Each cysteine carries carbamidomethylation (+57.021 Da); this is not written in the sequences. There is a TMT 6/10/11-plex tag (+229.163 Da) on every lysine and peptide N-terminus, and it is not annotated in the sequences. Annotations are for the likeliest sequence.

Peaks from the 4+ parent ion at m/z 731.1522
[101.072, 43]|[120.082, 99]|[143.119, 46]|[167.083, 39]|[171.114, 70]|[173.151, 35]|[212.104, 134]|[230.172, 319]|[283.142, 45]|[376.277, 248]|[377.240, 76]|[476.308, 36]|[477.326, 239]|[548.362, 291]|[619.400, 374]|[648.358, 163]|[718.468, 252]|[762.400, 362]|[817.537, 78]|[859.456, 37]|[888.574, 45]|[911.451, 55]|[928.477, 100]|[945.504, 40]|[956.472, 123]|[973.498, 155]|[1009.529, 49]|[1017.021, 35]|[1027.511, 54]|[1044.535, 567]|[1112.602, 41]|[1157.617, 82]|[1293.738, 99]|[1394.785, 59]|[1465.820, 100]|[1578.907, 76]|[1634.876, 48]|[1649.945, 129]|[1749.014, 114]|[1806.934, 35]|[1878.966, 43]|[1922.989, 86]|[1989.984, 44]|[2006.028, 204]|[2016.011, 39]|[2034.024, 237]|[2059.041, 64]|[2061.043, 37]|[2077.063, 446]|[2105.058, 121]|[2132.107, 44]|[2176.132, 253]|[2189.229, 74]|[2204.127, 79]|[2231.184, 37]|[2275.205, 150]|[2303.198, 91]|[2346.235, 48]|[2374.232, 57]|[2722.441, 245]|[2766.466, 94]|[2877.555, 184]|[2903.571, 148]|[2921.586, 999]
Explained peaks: -
Match: no reliable match

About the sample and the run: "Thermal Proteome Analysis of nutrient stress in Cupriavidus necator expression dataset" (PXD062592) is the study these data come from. In terms of species, the sample is from Cupriavidus necator H16. Sample conditions: strain: H16; material: cells. Proteolysis: trypsin. Note that the instrument was Q Exactive. Multiply charged fragments may be listed at their singly charged m/z, since the data were charge-deconvoluted.